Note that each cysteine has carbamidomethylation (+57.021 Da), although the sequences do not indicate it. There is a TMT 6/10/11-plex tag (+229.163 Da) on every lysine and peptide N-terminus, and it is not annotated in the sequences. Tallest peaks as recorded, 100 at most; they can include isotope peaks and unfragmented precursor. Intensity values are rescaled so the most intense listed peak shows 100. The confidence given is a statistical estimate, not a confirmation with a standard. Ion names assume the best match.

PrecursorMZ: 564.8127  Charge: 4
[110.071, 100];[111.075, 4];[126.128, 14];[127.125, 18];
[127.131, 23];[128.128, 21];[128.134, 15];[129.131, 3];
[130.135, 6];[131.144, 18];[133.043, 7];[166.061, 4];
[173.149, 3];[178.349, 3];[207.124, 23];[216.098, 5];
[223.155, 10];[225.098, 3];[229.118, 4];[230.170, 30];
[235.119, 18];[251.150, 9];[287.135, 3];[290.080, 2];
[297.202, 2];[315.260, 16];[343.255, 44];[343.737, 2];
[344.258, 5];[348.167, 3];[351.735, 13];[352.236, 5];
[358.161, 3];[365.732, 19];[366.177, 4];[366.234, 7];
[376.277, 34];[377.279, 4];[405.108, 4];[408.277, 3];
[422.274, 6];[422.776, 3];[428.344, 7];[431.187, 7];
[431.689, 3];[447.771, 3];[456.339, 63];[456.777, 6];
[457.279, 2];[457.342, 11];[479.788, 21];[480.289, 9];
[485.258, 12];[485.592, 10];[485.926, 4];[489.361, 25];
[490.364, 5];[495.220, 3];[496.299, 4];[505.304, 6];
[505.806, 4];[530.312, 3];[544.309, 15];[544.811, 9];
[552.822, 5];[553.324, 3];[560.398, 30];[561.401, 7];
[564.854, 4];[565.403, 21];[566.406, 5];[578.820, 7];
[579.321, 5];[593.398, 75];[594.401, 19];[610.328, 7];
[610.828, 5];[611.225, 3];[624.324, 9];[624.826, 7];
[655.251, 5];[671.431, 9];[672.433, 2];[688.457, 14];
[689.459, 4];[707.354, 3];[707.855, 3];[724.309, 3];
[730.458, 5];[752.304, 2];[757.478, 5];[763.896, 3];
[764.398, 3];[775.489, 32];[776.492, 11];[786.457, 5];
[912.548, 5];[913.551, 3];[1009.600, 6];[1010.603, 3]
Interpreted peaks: H immonium at 110.071, H immonium iso1 at 111.075, reporter at 126.128, reporter at 127.125, reporter at 127.131, reporter at 128.128, reporter at 128.134, reporter at 129.131, reporter at 130.135, reporter at 131.144, C(cam) immonium at 133.043, internal PH-CO at 207.124, internal SQ at 216.098, internal IH-CO at 223.155, internal HS at 225.098, internal LD at 229.118, cleaved tag at 230.170, internal PH at 235.119, internal IH at 251.150, internal SQA at 287.135, internal EC at 290.080, b3++ at 297.202, a1+ at 315.260, b1+ at 343.255, b1+ iso1 at 344.258, internal LDE at 358.161, b4++ at 365.732, internal HLD at 366.177, b4++ iso1 at 366.234, y1+ at 376.277, y1+ iso1 at 377.279, internal DEC at 405.108, b5++ at 422.274, b5++ iso1 at 422.776, a2+ at 428.344, y6-H2O++ at 447.771, b2+ at 456.339, y6++ at 456.777, y6++ iso1 at 457.279, b2+ iso1 at 457.342, b6++ at 479.788, b6++ iso1 at 480.289, y2+ at 489.361, y2+ iso1 at 490.364, internal HLDE at 495.220, y7-H2O++ at 496.299, y7++ at 505.304, y7++ iso1 at 505.806, b7++ at 544.309, b7++ iso1 at 544.811, y3+ at 560.398, y3+ iso1 at 561.401, b3+ at 593.398, b3+ iso1 at 594.401, b8++ at 624.324, b8++ iso1 at 624.826, y4-NH3+ at 671.431, y4-NH3+ iso1 at 672.433, y4+ at 688.457, y4+ iso1 at 689.459, y10++ at 707.354, y10++ iso1 at 707.855, b4+ at 730.458, y5-H2O+ at 757.478, y11++ at 763.896, y11++ iso1 at 764.398, y5+ at 775.489, y5+ iso1 at 776.492, y6+ at 912.548, y6+ iso1 at 913.551, y7+ at 1009.600, y7+ iso1 at 1010.603
Suggested sequence: IIHHLDECPHSQALK (confidence 0.99)
Mods: only the fixed ones | Calculated monoisotopic mass: 2255.2251 Da | Error: -1.5 ppm | Intensity explained: 86% | Bonds covered: 14 of 14 | Cleavage: one end was not made by the enzyme

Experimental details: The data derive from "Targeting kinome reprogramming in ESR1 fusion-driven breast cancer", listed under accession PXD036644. The study's record names Homo sapiens and Mus musculus. Experimental condition: material: patient-derived xenograft tumor; clinical group: ER-positive breast cancer; fraction: 04. Enzyme used for proteolysis: trypsin. Tandem mass spectra were obtained on LTQ Orbitrap by means of HCD fragmentation.